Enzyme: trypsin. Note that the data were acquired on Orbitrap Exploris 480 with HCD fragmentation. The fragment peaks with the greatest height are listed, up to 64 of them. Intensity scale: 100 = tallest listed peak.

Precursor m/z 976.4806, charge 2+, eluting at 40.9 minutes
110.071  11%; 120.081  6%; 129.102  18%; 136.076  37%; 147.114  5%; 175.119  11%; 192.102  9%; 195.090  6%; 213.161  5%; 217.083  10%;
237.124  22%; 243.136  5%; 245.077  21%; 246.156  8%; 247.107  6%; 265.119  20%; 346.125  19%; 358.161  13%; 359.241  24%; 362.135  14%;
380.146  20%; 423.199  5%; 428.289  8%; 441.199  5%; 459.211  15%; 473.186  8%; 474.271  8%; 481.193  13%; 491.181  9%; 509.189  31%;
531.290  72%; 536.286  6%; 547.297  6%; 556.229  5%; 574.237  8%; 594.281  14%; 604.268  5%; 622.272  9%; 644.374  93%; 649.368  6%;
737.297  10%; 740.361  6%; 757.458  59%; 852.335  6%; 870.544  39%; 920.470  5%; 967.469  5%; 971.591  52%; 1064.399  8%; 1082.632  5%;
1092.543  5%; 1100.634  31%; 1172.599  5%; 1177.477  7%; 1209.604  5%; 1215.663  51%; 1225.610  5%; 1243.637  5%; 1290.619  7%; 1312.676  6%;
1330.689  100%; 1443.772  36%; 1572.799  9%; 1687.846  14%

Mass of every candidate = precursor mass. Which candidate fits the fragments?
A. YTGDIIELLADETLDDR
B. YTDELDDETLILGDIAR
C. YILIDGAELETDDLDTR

Selected: B, YTDELDDETLILGDIAR.

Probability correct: 0.99
Ion assignments:
136.08 → imm(Y)
175.12 → y1
217.08 → internal TD
237.12 → a2
243.14 → internal EL
245.08 → internal DE
246.16 → y2
247.11 → b2-H2O
265.12 → b2
346.13 → internal TDE
358.16 → internal DEL
359.24 → y3
362.14 → b3-H2O
380.15 → b3
459.21 → internal TDEL
473.19 → internal DELD
474.27 → y4
481.19 → a4
491.18 → b4-H2O
509.19 → b4
531.29 → y5
594.28 → a5
604.27 → b5-H2O
622.27 → b5
644.37 → y6
737.30 → b6
757.46 → y7
852.34 → b7
870.54 → y8
967.47 → precursor-H2O++
971.59 → y9
1064.40 → b9-H2O
1082.63 → y10-H2O
1100.63 → y10
1215.66 → y11
1312.68 → y12-H2O
1330.69 → y12
1443.77 → y13
1687.85 → y15
Likely also present: HGVELLGSTESVIETSEDRDLFNKAMEEINQPIAK (4+, m/z 975.74): y1 147.11, b2 195.09, b4 423.20, y4 428.29, b5 536.29, b6 649.37, y10 1172.60, y11 1243.64